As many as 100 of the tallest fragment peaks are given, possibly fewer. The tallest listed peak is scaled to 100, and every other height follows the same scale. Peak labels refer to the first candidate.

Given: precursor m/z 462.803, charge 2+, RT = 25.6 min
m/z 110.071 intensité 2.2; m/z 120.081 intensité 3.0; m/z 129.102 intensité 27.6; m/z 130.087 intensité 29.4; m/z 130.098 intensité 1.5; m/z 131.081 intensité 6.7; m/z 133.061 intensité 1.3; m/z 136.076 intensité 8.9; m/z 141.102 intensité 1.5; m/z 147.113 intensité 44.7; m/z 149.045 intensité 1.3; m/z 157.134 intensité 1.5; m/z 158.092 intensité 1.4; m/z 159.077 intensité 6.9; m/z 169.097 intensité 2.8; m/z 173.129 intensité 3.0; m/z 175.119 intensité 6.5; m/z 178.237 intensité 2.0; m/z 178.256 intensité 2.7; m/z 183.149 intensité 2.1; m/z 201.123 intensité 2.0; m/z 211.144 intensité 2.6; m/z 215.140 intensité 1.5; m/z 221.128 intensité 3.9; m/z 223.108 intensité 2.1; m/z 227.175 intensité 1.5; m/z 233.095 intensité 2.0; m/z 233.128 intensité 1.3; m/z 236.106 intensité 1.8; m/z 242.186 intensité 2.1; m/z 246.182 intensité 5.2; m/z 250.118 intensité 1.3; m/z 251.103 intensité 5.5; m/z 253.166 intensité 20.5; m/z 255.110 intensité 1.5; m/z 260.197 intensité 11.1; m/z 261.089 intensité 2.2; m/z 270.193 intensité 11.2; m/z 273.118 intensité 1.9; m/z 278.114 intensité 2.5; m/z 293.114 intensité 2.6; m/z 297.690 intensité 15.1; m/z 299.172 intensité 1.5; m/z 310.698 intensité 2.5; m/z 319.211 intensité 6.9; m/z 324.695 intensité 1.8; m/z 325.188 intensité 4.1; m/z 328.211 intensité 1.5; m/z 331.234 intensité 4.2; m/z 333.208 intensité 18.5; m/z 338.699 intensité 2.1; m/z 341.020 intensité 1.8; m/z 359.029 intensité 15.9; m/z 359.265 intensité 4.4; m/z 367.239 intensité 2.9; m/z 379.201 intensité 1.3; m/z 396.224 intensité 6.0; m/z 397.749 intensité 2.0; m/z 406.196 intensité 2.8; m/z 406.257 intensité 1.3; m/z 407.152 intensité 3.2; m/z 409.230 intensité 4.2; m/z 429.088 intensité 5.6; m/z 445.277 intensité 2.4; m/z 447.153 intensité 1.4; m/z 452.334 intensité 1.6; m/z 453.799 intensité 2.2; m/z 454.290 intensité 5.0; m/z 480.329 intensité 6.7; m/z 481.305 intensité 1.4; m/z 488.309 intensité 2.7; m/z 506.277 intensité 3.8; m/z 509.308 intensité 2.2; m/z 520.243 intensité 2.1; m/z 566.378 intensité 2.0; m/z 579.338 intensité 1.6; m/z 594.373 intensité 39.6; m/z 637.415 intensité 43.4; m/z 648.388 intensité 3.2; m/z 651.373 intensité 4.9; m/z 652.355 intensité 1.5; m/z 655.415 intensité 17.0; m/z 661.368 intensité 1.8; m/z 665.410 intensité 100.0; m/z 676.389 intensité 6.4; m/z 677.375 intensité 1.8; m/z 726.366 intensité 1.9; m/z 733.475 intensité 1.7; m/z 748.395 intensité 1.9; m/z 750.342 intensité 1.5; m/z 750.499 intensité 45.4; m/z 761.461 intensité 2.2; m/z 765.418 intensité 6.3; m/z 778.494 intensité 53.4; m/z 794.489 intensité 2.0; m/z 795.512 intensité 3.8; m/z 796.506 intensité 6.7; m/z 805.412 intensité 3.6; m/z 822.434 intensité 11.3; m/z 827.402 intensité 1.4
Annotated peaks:
- y1-H2O, 129.102
- y1-NH3, 130.087
- y1, 147.113
- PI-CO internal, 183.149
- PI internal, 211.144
- y2-H2O, 242.186
- b2-NH3, 253.166
- y2, 260.197
- b2, 270.193
- b5^2, 297.690
- INA internal, 299.172
- b6-NH3^2, 324.695
- PIN internal, 325.188
- y6^2, 328.211
- y3, 331.234
- b6^2, 333.208
- PINA internal, 396.224
- y7-NH3^2, 397.749
- y7^2, 406.257
- y4, 445.277
- a4, 452.334
- precursor-H2O^2, 453.799
- precursor-NH3^2, 454.290
- b4, 480.329
- PINAL internal, 509.308
- a5, 566.378
- b5, 594.373
- a6, 637.415
- b6-NH3, 648.388
- y6, 655.415
- b6, 665.410
- a7, 750.499
- b7-NH3, 761.461
- b7, 778.494
- y7-NH3, 794.489
Proposed peptide: LRPINALK, 0.99
Modifications: none; Theoretical neutral mass: 923.5916 Da; Explained intensity: 71%; Neutral mass: 923.591 Da; Cleavage: one end was not made by the enzyme; Order not shown by the fragments: P3-I4

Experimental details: The specimen is from Moorella thermoacetica ATCC 39073. The sample: strain: ATCC 39073. Protein cleavage by trypsin. Peptides were fragmented with HCD and the spectra were recorded on Orbitrap Fusion Lumos.